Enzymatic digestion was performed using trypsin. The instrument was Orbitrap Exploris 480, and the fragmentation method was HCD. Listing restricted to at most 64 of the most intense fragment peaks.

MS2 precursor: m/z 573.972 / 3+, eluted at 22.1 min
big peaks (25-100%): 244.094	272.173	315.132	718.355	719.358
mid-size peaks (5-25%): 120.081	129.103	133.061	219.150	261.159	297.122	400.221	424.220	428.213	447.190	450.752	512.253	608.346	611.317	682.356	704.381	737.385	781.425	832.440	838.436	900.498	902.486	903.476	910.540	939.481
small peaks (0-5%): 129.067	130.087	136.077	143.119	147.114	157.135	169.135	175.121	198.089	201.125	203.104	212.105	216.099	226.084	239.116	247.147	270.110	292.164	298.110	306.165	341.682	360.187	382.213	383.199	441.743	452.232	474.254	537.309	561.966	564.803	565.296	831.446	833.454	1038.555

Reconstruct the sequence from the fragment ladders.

The precursor ion (m/z 573.972, charge 3+) has a neutral mass of 1718.894 Da.

y-ion ladder, read starting at the C-terminus, from H2O plus a proton (19.018):
y1 147.114: +128.096 = K
y2 261.159: +114.045 = N
y3 424.220: +163.061 = Y
y4 537.309: +113.089 = L/I
y5 608.346: +71.037 = A
y6 737.385: +129.039 = E
y7 838.436: +101.051 = T
y8 939.481: +101.045 = T
y9 1038.555: +99.074 = V
From the last y ion up to MH+: 681.35 = a stretch of undetermined residues

Start at 1.007 (a proton) and follow the b series from the N-terminus:
b ion 512.253: +511.246 = a stretch of undetermined residues
b ion 611.317: +99.064 = V
b ion 682.356: +71.039 = A
b ion 781.425: +99.069 = V

So far the sequence reads [511.246 Da]VAVTTEALYNK, with masses in place of the unread parts. L = Leu or Ile.

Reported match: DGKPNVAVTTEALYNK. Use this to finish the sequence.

The gap of 511.246 is DGKPN, calculated 511.239.
Its calculated mass is 1718.884 Da, and the precursor gives 1718.894.

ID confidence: 99%
What each peak is: 147.114 y1, 261.159 y2, 424.220 y3, 537.309 y4, 608.346 y5, 737.385 y6, 838.436 y7, 939.481 y8, 1038.555 y9, 512.253 b5, 611.317 b6, 306.165 b6²⁺, 682.356 b7, 341.682 b7²⁺, 781.425 b8, 441.743 b9²⁺, 129.103 y1-H2O, 130.087 y1-NH3, 360.187 y6-H2O²⁺, 382.213 b8-H2O²⁺, 136.077 immonium Y